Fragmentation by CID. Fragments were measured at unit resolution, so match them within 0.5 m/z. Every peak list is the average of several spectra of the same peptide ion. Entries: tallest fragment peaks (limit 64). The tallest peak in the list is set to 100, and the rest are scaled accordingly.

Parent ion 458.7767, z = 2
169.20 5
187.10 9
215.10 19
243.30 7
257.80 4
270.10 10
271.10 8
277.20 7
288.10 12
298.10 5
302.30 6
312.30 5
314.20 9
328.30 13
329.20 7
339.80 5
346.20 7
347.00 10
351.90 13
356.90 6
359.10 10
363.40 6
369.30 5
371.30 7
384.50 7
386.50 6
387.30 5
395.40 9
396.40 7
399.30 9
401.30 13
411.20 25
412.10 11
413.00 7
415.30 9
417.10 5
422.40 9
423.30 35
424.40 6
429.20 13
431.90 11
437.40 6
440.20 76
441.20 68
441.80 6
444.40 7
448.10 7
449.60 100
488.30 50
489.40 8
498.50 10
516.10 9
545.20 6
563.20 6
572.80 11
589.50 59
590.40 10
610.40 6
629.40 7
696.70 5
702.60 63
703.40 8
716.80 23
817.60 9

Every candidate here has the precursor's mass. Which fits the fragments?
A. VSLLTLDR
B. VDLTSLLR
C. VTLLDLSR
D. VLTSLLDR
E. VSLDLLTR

(B)
Ion types: b and y; matched: 3 for A, 12 for B, 5 for C, 5 for D and 3 for E.

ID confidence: 99%
Assignments:
ion	m/z
y2+ +LR	288.10
y3+ +L	401.30
y4+ +S	488.30
y5+ +T	589.50
y6+ +L	702.60
y6++	351.90
y7+ +D	817.60
b2+ +VD	215.10
b3+ +L	328.30
b4+ +T	429.20
b5+ +S	516.10
b6+ +L	629.40
y2-H2O+	270.10
b4-H2O+	411.20
a2+	187.10
precursor-H2O++	449.60
y4+ 13C	489.40
y5+ 13C	590.40
y6+ 13C	703.40